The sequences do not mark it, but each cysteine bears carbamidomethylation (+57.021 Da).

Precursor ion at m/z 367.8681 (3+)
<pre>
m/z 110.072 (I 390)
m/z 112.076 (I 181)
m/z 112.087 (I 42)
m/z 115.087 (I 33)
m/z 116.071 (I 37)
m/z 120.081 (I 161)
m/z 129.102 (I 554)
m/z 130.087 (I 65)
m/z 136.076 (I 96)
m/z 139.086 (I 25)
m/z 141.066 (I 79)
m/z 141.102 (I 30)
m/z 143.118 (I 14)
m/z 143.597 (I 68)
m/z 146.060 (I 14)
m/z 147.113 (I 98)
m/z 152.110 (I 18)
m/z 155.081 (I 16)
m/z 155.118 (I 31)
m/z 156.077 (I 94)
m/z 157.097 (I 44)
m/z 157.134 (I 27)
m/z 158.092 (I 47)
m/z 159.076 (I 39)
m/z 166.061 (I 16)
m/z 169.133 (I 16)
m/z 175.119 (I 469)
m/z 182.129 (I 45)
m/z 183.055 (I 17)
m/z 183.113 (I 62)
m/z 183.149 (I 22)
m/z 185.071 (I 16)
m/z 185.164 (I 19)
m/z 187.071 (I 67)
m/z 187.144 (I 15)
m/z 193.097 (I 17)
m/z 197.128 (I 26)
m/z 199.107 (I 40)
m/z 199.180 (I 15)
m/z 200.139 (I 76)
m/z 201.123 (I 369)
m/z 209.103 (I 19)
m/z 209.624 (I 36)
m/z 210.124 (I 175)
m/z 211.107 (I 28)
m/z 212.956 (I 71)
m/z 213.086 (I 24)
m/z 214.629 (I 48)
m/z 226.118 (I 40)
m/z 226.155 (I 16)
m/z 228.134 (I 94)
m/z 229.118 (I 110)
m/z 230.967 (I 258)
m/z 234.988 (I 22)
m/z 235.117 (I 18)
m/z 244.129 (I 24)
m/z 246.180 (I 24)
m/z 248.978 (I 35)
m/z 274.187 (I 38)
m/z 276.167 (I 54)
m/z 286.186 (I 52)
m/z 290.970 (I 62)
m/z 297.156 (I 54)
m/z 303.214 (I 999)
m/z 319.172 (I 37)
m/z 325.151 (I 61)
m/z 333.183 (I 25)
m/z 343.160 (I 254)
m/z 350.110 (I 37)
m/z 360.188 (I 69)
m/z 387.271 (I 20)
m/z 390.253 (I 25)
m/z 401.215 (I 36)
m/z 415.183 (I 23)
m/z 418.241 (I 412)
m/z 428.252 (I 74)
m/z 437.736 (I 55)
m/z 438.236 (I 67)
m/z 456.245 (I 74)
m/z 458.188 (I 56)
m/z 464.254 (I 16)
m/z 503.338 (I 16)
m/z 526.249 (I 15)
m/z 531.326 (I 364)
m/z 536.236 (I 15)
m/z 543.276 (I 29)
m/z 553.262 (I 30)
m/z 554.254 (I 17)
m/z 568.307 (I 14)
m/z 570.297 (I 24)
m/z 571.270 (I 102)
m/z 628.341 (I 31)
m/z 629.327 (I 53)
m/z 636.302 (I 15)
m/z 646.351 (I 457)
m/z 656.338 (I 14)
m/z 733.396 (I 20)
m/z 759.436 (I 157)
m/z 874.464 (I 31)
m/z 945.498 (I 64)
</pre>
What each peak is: {"y1": 175.119, "y2": 303.214, "y2²⁺": 152.110, "y3": 418.241, "y3²⁺": 209.624, "y4": 531.326, "y5": 646.351, "y6": 759.436, "y7": 874.464, "y7²⁺": 437.736, "y8": 945.498, "b1": 157.097, "b2": 228.134, "b3": 343.160, "b4": 456.245, "b5": 571.270, "y1-NH3": 158.092, "y2-NH3": 286.186, "y2-NH3²⁺": 143.597, "y3-NH3": 401.215, "y5-H2O": 628.341, "y5-NH3": 629.327, "b2-H2O": 210.124, "b2-NH3": 211.107, "b3-H2O": 325.151, "b4-H2O": 438.236, "b5-H2O": 553.262, "a1": 129.102, "a2": 200.139, "a4": 428.252, "a5": 543.276, "internal AD-CO": 159.076, "internal AD": 187.071, "internal DI-CO": 201.123, "internal DI": 229.118, "internal DK": 244.129, "internal ADID": 415.183, "immonium R-NH3": 112.087}
First choice: [Formyl]-KADIDLDKR (90%)
Modifications: formylation on the N-terminus; Matched intensity: 66%; Bond coverage: 8 of 8; Measured neutral mass: 1100.582 Da

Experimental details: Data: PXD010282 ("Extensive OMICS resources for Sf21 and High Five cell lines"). The study's record names Spodoptera frugiperda and Trichoplusia ni. The sample was digested using trypsin. The software merged each recognised isotope cluster into one peak at charge 1.